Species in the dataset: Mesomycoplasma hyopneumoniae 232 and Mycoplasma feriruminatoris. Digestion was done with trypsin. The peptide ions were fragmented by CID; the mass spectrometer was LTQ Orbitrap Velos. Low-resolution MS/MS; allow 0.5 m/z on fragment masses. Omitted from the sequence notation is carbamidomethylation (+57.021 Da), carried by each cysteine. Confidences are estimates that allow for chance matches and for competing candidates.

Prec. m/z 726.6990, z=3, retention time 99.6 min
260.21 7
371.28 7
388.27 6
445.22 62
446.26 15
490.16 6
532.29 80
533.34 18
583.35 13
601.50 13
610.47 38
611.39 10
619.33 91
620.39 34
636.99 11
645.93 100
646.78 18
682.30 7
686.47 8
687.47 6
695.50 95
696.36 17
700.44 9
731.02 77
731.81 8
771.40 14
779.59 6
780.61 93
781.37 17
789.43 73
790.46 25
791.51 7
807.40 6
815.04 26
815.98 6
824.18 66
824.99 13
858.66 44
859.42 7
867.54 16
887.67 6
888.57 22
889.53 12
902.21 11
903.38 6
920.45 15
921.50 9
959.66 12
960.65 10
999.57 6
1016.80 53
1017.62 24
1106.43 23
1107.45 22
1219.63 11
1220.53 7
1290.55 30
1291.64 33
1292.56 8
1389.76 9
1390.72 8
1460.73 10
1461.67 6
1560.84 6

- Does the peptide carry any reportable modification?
  None.

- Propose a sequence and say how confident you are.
  SGESEDTTIADLAVAVSSGQIK (99%)

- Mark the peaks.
  260.21 [y2]; 371.28 [y3-NH3]; 388.27 [y3]; 445.22 [y4]; 446.26 [y4 M+1]; 490.16 [b5]; 532.29 [y5]; 533.34 [y5 M+1]; 610.47 [b12++]; 619.33 [y6]; 620.39 [y6 M+1]; 636.99 [b13-H2O++]; 645.93 [b13++]; 686.47 [y14++ or b14-H2O++]; 695.50 [b14++]; 700.44 [y7-H2O]; 731.02 [b15++]; 771.40 [y8-H2O or b16-H2O++]; 780.61 [b16++]; 789.43 [y8]; 790.46 [y8 M+1]; 807.40 [b8]; 815.04 [b17-H2O++]; 824.18 [b17++]; 858.66 [b18-H2O++]; 867.54 [b18++]; 888.57 [y9]; 889.53 [y9 M+1]; 920.45 [b9]; 921.50 [b9 M+1]; 959.66 [y10]; 1016.80 [b21++]; 1106.43 [b11]; 1219.63 [b12]; 1220.53 [b12 M+1]; 1290.55 [b13]; 1389.76 [b14]; 1390.72 [b14 M+1]; 1460.73 [b15]; 1461.67 [b15 M+1]

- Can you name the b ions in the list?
  b5, b8, b9, b11, b12, b13, b14, b15, b16, b17, b18 and b21.

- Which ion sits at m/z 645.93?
  The annotation at m/z 645.93 is b13++, which stands for the first 13 residues (SGESEDTTIADLA), charge 2+.

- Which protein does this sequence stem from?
  Enolase (eno, Q601S2, Mesomycoplasma hyopneumoniae), residues 389 to 410.